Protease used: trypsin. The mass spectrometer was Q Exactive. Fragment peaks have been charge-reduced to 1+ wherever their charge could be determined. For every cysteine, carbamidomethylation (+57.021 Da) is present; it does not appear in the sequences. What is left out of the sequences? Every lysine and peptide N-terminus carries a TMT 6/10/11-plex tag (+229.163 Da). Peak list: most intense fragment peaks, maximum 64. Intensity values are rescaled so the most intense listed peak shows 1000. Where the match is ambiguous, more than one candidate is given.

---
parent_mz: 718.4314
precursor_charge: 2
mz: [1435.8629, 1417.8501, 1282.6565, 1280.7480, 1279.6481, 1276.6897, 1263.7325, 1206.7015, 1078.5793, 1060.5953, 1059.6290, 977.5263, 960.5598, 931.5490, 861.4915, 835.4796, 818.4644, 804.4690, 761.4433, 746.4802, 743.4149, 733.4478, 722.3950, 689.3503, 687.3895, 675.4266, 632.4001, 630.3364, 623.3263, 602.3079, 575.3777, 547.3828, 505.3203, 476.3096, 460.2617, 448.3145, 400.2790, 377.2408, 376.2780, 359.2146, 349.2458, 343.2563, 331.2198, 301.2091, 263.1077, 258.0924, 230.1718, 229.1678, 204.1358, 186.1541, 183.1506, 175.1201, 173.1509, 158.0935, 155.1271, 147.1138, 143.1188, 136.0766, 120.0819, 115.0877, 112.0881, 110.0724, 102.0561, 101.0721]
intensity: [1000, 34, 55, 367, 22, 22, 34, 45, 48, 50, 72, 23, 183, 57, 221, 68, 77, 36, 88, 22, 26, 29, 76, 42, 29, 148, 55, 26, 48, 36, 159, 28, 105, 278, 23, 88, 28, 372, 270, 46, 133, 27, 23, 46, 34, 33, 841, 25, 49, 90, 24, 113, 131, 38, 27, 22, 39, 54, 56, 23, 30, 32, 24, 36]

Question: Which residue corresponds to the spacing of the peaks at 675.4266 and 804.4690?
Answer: The gap equals 129.0424 and corresponds to glutamate (E), which has a residue mass of 129.0426.

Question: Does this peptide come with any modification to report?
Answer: No, there is none to report.

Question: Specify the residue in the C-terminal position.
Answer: Lysine, K.

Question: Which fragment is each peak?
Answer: 376.2780 is y1 +K, 505.3203 is y2 +E, 675.4266 is y4 +GI, 804.4690 is y5 +E, 861.4915 is y6 +G, 960.5598 is y7 +V, 1059.6290 is y8 +V, 377.2408 is b1 +F, 476.3096 is b2 +V, 575.3777 is b3 +V, 632.4001 is b4 +G, 761.4433 is b5 +E, 818.4644 is b6 +G, 931.5490 is b7 +I, 1060.5953 is b8 +E, 349.2458 is a1, 448.3145 is a2, 547.3828 is a3, 733.4478 is a5, 1435.8629 is precursor, 102.0561 is imm E, 120.0819 is imm F, 230.1718 is whole tag

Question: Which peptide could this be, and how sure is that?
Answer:
  FVVGEGIEK, 0.99

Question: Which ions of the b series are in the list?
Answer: b1, b2, b3, b4, b5, b6, b7 and b8.

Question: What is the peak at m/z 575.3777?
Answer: m/z: 575.3777 | Ion: b3 | Description: the first 3 residues (FVV), charge 1+

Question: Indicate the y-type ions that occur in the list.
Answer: y1, y2, y4, y5, y6, y7 and y8.

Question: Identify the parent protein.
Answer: Elongation factor Ts (tsf, Q0KA17), residues 265 to 273.